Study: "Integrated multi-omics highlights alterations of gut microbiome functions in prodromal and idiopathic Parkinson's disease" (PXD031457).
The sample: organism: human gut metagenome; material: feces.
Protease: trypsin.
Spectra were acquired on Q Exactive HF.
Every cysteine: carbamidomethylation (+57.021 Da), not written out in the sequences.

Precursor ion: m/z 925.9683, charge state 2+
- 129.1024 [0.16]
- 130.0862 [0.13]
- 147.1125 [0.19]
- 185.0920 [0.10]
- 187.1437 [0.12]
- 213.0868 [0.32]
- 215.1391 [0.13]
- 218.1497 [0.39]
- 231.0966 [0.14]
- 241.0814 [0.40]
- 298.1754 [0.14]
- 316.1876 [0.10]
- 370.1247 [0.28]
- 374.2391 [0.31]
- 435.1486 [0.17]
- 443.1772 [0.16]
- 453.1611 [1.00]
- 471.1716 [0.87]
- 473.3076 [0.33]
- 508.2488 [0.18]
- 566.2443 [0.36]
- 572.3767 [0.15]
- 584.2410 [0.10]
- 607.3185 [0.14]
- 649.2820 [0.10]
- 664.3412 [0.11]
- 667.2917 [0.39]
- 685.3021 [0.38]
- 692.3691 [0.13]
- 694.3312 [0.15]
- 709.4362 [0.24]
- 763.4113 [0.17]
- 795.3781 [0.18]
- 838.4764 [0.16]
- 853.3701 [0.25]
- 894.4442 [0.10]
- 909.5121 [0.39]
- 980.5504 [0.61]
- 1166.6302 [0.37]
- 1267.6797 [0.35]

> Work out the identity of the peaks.
147.1125 y1
218.1497 y2
374.2391 y4
473.3076 y5
572.3767 y6
709.4362 y7
838.4764 y8
909.5121 y9
980.5504 y10
1166.6302 y11
1267.6797 y12
241.0814 b2
370.1247 b3
471.1716 b4
685.3021 b6
129.1024 y1-H2O
130.0862 y1-NH3
453.1611 b4-H2O
566.2443 b5-H2O
667.2917 b6-H2O
853.3701 b7-H2O
213.0868 a2
443.1772 a4
187.1437 internal-TL-CO
215.1391 internal-TL
231.0966 internal-ET
298.1754 internal-TLT-H2O
316.1876 internal-TLT

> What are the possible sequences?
{"(pyro)-QEETLTWAAEHVVGVAK": 0.99}